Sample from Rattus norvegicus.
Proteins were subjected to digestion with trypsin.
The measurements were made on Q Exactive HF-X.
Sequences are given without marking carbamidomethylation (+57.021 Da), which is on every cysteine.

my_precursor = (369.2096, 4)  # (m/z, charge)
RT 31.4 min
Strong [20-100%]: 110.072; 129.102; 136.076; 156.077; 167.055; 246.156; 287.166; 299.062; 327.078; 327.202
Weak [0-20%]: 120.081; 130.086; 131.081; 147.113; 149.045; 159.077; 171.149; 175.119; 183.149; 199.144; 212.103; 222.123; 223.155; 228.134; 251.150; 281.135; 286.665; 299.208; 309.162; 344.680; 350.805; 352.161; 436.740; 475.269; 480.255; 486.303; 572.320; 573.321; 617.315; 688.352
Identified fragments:
- y1, 147.113
- y7, 617.315
- y7++, 309.162
- y8, 688.352
- y8++, 344.680
- y10++, 436.740
- y1-H2O, 129.102
- y1-NH3, 130.086
- immonium F, 120.081
Likeliest peptide: FLRGAGAIAGASASPK (confidence 70%) or none of these (confidence 30%)
Observed mass: 1472.809 Da